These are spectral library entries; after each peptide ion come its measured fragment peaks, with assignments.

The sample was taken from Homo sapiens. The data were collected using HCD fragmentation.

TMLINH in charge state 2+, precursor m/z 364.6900
110.071,0.29 (imm. H)
120.081,0.14
129.102,0.24
130.086,0.12
140.070,0.07
143.117,0.06
147.112,0.15
156.076,0.53 (y1)
157.096,1.00
173.127,0.10
175.118,0.20
180.610,0.07
183.148,0.17
185.091,0.12
197.127,0.07
201.122,0.11
205.100,0.76 (a2)
233.094,0.19 (b2)
234.123,0.06
244.164,0.06
251.149,0.41
252.107,0.21 (y2-H2O)
253.091,0.20 (y2-NH3)
270.118,0.53 (y2)
272.172,0.06
280.162,0.17
293.498,0.06
307.180,0.17
346.221,0.07
368.181,0.15
370.196,0.12
383.202,0.19 (y3)
440.233,0.11
486.289,0.07
496.286,0.55 (y4)
516.302,0.07
518.291,0.06
559.317,0.13
613.357,0.11
668.346,0.19
Confidence in the match: strong

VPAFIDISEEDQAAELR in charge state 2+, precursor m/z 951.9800
120.082,0.21 (imm. F)
136.076,0.17
169.098,0.22 (int PA)
169.134,0.16 (a2)
175.120,0.15 (y1)
197.129,0.27 (b2)
233.166,0.14 (int FI-CO)
235.145,0.14
244.167,0.10
261.161,0.17 (int FI)
263.141,0.13
268.167,0.28 (b3)
288.205,0.17 (y2)
316.168,0.45 (int PAF)
387.241,0.27 (a4)
392.186,0.12
415.237,0.38 (b4)
429.253,0.23 (int PAFI)
500.324,0.16 (a5)
528.324,0.22 (b5)
544.280,0.25 (int PAFID)
643.349,0.31 (b6)
687.383,0.28 (y6)
756.437,0.13 (b7)
802.412,0.11 (y7)
902.448,0.29 (y16^2)
927.420,0.13
931.456,0.17 (y8)
1015.568,0.13
1039.605,0.10
1040.584,0.10
1060.497,0.26 (y9)
1147.529,1.00 (y10)
1156.548,0.09
1260.614,0.39 (y11)
1275.719,0.22
1375.641,0.94 (y12)
1488.731,0.48 (y13)
1635.794,0.21 (y14)
1706.819,0.24 (y15)
Confidence in the match: very strong

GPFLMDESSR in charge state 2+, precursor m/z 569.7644
110.072,0.15
120.081,0.27 (imm. F)
127.087,0.35 (a2)
129.102,0.08
155.082,0.46 (b2)
157.133,0.07
173.092,0.06
175.119,0.21 (y1)
185.128,0.08
205.047,0.11
217.134,0.08
233.165,0.08
245.128,0.09 (y2-NH3)
274.014,0.10
274.155,0.14 (a3)
284.010,0.24
300.155,0.23
302.150,0.38 (b3)
304.096,0.17
349.184,0.14 (y3)
368.230,0.15
369.227,0.09
376.172,0.08
387.239,0.14
461.683,0.06
478.226,0.34 (y4)
482.312,0.06
518.704,0.07
533.214,0.08
546.220,0.09
555.231,0.45
593.252,0.43 (y5)
598.794,0.14
647.320,0.42
702.370,0.10
724.293,1.00 (y6)
837.377,0.60 (y7)
866.355,0.06
914.445,0.15
984.445,0.43 (y8)
Confidence in the match: very strong

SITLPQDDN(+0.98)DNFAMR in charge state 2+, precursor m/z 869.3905
120.081,0.05 (imm. F)
129.102,0.11
136.075,0.12
147.113,0.05
173.128,0.26 (a2)
175.119,0.08 (y1)
187.144,0.08 (int IT-CO)
197.128,0.04 (int IT-H2O)
201.123,0.28 (b2)
215.139,0.07 (int IT)
226.118,0.13 (int PQ)
231.061,0.11 (int DD)
244.092,0.04 (int QD)
284.160,0.68 (b3-H2O)
285.119,0.05
302.171,0.56 (b3)
360.102,0.17
376.150,0.09
397.245,0.18 (b4-H2O)
406.136,0.04
465.201,0.04
524.263,0.09 (y4)
638.309,0.18 (y5)
639.301,0.05
653.755,0.11 (y11-NH3^2)
661.777,0.09
662.266,0.74 (y11^2)
719.311,0.08
753.331,0.23 (y6)
983.381,0.14 (y8)
995.484,0.25
1020.484,0.05
1062.490,0.09
1094.547,0.17
1098.420,0.19 (y9)
1099.408,0.09
1222.591,0.13
1277.590,0.08
1322.566,0.12
1323.525,1.00 (y11)
Confidence in the match: very strong